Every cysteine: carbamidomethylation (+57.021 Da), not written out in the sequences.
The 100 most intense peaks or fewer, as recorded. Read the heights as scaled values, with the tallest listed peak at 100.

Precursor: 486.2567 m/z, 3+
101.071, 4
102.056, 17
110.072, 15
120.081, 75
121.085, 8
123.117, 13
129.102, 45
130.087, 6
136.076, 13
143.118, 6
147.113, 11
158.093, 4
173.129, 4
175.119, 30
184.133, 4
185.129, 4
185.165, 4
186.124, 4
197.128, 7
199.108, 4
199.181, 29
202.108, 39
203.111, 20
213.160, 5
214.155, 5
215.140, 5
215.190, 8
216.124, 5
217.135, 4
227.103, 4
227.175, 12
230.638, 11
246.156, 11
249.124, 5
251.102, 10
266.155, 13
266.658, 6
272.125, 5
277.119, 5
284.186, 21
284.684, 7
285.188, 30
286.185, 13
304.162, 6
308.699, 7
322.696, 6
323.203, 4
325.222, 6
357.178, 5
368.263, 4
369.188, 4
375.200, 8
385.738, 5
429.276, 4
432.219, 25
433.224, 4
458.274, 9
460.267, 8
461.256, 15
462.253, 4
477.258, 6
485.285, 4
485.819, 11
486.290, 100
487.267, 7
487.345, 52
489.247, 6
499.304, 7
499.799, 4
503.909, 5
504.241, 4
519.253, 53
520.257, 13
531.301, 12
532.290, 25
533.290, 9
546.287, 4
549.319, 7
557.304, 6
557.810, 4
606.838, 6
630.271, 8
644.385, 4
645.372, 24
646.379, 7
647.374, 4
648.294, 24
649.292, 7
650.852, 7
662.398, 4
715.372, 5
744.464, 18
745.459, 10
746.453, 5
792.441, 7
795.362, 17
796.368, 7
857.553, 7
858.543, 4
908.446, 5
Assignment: QLVHALFESGAER
Probability correct: 99%
Elemental formula: C64H101N19O20; Precursor error: +0.9 ppm; Matched intensity: 43%; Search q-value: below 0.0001; Organism: Ectocarpus siliculosus; Precursor neutral mass: 1455.748 Da; Stretches of unproven order: Q1-A5
Interpreted peaks: 175.12 is y1+; 304.16 is y2+; 375.20 is y3+; 432.22 is y4+; 519.25 is y5+; 648.29 is y6+; 795.36 is y7+; 908.45 is y8+; 549.32 is b5+; 662.40 is b6+; 158.09 is y1-NH3+; 323.20 is b3-H2O+; 460.27 is b4-H2O+; 461.26 is b4-NH3+; 230.64 is b4-H2O++; 531.30 is b5-H2O+; 532.29 is b5-NH3+; 266.16 is b5-H2O++; 644.39 is b6-H2O+; 645.37 is b6-NH3+; 322.70 is b6-H2O++; 792.44 is b7-NH3+; 101.07 is a1+; 214.16 is a2+; 185.13 is int AL; 185.17 is int LV-CO; 213.16 is int LV; 249.12 is int FE-CO; 277.12 is int FE; 102.06 is immonium E; 110.07 is immonium H; 120.08 is immonium F; 121.09 is immonium F M+1; 266.66 is b5-H2O++ M+1; 433.22 is y4+ M+1; 520.26 is y5+ M+1; 533.29 is b5-NH3+ M+1; 646.38 is b6-NH3+ M+1; 649.29 is y6+ M+1; 796.37 is y7+ M+1

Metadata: In terms of species, the sample is from Ectocarpus siliculosus. The sample: strain: Ec32; material: histones from isolated nuclei; extract: acid-extracted histones, SDS-PAGE gel band, protease digest. Protease used: trypsin. Instrument: Q Exactive HF-X; fragmentation: HCD.